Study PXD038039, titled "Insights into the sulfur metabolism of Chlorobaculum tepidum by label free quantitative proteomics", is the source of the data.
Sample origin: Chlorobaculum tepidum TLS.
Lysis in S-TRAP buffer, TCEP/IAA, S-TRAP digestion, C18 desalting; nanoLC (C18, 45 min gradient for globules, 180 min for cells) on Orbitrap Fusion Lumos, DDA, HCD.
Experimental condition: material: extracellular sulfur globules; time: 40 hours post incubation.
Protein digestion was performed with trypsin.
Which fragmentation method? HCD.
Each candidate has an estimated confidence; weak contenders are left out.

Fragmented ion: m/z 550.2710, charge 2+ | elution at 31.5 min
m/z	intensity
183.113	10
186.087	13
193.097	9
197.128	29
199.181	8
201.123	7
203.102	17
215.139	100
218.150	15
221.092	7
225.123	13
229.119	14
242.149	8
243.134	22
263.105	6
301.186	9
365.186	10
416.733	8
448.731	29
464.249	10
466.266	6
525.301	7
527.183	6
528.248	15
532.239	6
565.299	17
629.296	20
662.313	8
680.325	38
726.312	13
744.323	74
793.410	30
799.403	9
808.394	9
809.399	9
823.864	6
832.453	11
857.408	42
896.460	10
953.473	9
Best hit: EIIDTYM(+15.99)AK, 99%
Formula: C48H78N10O17S
Theoretical neutral mass: 1098.5267 Da
Precursor mass error: +0.7 ppm
From protein: DNA polymerase I (polA, Q8KBW5)
Taxon: Chlorobaculum tepidum
Measured neutral mass: 1098.527 Da
Marked peaks: 201.123 y2-NH3 | 215.139 a2 | 218.150 y2 | 225.123 b2-H2O | 229.119 ID internal | 243.134 b2 | 301.186 y3-CH4SO | 365.186 y3 | 464.249 y4-CH4SO | 527.183 DTYM(+15.99) internal | 528.248 y4 | 565.299 y5-CH4SO | 629.296 y5 | 680.325 y6-CH4SO | 726.312 y6-H2O | 744.323 y6 | 793.410 y7-CH4SO | 857.408 y7 | 953.473 y8-NH3